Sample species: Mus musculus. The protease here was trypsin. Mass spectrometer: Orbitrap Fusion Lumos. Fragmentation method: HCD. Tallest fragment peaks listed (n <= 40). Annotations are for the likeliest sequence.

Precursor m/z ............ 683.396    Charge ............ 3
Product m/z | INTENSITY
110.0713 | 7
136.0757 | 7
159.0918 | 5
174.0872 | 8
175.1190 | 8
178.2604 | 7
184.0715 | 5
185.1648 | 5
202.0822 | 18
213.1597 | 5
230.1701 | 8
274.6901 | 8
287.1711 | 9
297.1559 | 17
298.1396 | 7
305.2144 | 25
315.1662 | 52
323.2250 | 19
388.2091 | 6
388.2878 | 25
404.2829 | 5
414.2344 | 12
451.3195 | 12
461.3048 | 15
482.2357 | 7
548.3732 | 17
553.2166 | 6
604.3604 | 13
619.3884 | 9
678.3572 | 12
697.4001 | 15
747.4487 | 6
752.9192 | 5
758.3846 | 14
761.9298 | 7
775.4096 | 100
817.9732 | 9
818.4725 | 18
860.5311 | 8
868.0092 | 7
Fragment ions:
175.1190	y1 +R
482.2357	y4 +YSG
678.3572	y6 +PV
775.4096	y7 +P
388.2091	y7++
604.3604	y8++ +K(tmtpro)
697.4001	y9++ +W
817.9732	y11++ +LQ
202.0822	b2 +NS
315.1662	b3 +L
414.2344	b4 +V
758.3846	y7-NH3
752.9192	y10-NH3++
184.0715	b2-H2O
297.1559	b3-H2O
298.1396	b3-NH3
174.0872	a2
287.1711	a3
185.1648	int. LV-CO
213.1597	int. LV
619.3884	int. WK(tmtpro)
747.4487	int. QWK(tmtpro)
860.5311	int. LQWK(tmtpro)
136.0757	Imm-Y
159.0918	Imm-W
305.2144	intact tag
Suggested sequence: NSLVLQWK(tmtpro)PPVYSGR - very strong
Modifications: a TMTpro tag on K8 | Molecular formula: C89[13C]7H151N23[15N]2O24 | Theoretical neutral mass: 2047.1539 Da | Intensity explained: 71% | Backbone bonds with an ion: 9 of 14 | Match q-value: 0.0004 | Protein match: Myomesin-1 (Myom1, Q62234) | Protein positions: 1035-1049 | Protein's organism: Mus musculus | Measured neutral mass: 2047.166 Da | Order not shown by the fragments: N1-S2, L5-Q6, P10-V11, Y12-G14